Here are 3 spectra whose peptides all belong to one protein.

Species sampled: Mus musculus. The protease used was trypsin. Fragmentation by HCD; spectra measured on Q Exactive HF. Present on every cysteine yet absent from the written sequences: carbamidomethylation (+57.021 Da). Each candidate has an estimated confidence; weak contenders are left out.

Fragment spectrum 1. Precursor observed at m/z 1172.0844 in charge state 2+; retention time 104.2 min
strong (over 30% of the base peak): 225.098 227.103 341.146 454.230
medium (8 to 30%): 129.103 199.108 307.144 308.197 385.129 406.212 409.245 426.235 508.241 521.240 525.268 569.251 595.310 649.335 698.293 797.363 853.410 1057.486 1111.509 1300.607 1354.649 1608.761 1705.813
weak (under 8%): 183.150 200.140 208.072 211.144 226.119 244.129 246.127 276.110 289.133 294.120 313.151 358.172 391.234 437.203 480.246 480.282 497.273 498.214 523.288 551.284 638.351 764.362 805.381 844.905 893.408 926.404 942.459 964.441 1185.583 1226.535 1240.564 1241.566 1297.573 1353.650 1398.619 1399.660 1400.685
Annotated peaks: y2 at 307.144 | y3 at 406.212 | y4 at 521.240 | y5 at 649.335 | y6 at 764.362 | y7 at 893.408 | y8 at 964.441 | y9 at 1111.509 | y10 at 1226.535 | y11 at 1297.573 | y12 at 1398.619 | y14 at 1608.761 | y15 at 1705.813 | y15++ at 853.410 | b5 at 525.268 | b6 at 638.351 | y1-H2O at 129.103 | y2-H2O at 289.133 | b5-NH3 at 508.241 | a5 at 497.273 | int. LPP at 308.197 | int. PEN at 341.146 | int. PPLT at 409.245 | int. IPEN at 454.230 | int. PPLTA at 480.282 | int. PENLP at 551.284 | int. PPLTAD at 595.310
Potential peptides:
  AIPENLPPLTADFAEDKDVCK, 0.99

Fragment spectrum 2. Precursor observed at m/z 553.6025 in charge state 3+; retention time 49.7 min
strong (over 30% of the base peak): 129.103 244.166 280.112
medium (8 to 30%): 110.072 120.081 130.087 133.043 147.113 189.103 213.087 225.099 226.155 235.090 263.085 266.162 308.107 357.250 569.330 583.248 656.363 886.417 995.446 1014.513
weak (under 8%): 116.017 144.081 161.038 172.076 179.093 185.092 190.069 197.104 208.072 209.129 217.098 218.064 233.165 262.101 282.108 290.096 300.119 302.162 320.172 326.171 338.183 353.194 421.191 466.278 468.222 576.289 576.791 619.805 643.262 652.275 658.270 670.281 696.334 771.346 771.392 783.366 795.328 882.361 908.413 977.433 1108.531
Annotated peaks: y1 at 147.113 | y2 at 244.166 | y3 at 357.250 | y5 at 569.330 | y6 at 656.363 | y7 at 771.392 | y8 at 886.417 | y9 at 1014.513 | y10++ at 576.289 | y11++ at 619.805 | b2 at 308.107 | b3 at 421.191 | y1-H2O at 129.103 | y1-NH3 at 130.087 | y2-H2O at 226.155 | y6-NH3++ at 320.172 | b2-H2O at 290.096 | b11-NH3++ at 643.262 | a1 at 133.043 | a2 at 280.112 | int. SP at 185.092 | int. SH-CO at 197.104 | int. PD at 213.087 | int. SH at 225.099 | int. HK at 266.162 | int. DSP-H2O at 282.108 | int. DSP at 300.119 | int. PDL at 326.171 | int. LSH at 338.183 | int. SHK at 353.194 | int. LSHK at 466.278 | int. SHKD at 468.222 | imm H at 110.072 | imm F at 120.081 | y10++ M+1 at 576.791
Potential peptides:
  CFLSHKDDSPDLPK, 0.99

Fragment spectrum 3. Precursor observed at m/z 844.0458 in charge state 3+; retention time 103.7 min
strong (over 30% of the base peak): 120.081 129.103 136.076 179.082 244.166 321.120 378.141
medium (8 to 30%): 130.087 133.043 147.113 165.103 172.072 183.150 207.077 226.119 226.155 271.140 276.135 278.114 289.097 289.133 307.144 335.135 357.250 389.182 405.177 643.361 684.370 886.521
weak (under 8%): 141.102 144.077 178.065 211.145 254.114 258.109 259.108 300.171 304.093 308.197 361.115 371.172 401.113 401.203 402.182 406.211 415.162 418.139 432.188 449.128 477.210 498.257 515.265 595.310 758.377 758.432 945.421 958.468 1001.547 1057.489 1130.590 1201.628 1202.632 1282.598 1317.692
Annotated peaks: y1 at 147.113 | y2 at 244.166 | y3 at 357.250 | y7 at 758.432 | y8 at 886.521 | y9 at 1001.547 | y10 at 1130.590 | y11 at 1201.628 | b1 at 207.077 | b2 at 321.120 | b3 at 378.141 | b4 at 477.210 | y1-H2O at 129.103 | y1-NH3 at 130.087 | y2-H2O at 226.155 | y6-NH3 at 684.370 | y16-NH3++ at 945.421 | b2-NH3 at 304.093 | b3-NH3 at 361.115 | a1 at 179.082 | int. NG-CO at 144.077 | int. NG at 172.072 | int. LP-CO at 183.150 | int. LP at 211.145 | int. QE at 258.109 | int. NGV at 271.140 | int. FQ at 276.135 | int. CQ at 289.097 | int. GACL at 402.182 | int. FQE at 405.177 | int. QEC at 418.139 | int. CCQ at 449.128 | imm F at 120.081 | imm C(cam) at 133.043 | imm Y at 136.076 | y11 M+1 at 1202.632
Potential peptides:
  (carb)-YNGVFQECCQAEDKGACLLPK, 0.85

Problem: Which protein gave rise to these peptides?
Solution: Albumin (ALB, P02769, Bos taurus).

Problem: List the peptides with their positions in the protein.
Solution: CFLSHKDDSPDLPK (125-138), YNGVFQECCQAEDKGACLLPK (184-204), AIPENLPPLTADFAEDKDVCK (320-340).

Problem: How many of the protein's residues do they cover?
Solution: 56 of 607 residues, which is 9%.